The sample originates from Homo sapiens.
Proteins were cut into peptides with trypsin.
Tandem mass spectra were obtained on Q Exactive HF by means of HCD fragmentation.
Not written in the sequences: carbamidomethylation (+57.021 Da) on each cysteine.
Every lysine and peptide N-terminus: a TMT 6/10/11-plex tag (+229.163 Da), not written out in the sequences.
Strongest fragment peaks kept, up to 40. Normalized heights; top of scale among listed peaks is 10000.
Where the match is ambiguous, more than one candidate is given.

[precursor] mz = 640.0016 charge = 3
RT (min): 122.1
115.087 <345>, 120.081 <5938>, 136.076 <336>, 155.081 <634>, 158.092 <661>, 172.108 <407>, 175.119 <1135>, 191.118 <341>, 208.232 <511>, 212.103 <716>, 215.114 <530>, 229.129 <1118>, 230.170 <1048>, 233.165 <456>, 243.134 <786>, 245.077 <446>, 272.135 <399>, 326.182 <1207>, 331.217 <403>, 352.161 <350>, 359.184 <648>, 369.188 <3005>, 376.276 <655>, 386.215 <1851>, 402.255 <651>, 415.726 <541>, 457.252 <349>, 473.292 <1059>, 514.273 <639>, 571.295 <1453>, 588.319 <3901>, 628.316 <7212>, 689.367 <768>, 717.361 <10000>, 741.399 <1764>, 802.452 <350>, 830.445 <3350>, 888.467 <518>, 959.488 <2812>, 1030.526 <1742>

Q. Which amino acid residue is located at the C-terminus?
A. Arginine, written R.

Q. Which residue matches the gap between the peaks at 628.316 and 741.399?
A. A difference of 113.083 is observed; it matches leucine or isoleucine (L/I), residue mass 113.084.

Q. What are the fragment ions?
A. 120.081 [imm(F)], 155.081 [internal-PG], 158.092 [y1-NH3], 175.119 [y1], 212.103 [internal-PGG], 215.114 [y2-NH3], 229.129 [y5²⁺], 230.170 [whole tag], 243.134 [internal-EL], 245.077 [internal-DE], 272.135 [y3-NH3], 331.217 [b1], 369.188 [y4-NH3], 386.215 [y4], 402.255 [b2], 457.252 [y5], 473.292 [b3], 514.273 [y6], 571.295 [y7], 588.319 [b4], 628.316 [y8], 689.367 [a5], 717.361 [b5], 741.399 [y9], 802.452 [a6], 830.445 [b6], 888.467 [y10], 959.488 [b7], 1030.526 [b8]

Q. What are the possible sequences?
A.
- TAADELEAFLGGGAPGGR (99%)

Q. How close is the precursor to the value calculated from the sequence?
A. The expected m/z is 640.0004, making the error +1.8 ppm.

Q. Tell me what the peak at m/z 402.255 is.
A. At m/z 402.255 the ion is b2, which denotes the first 2 residues (TA), charge 1+.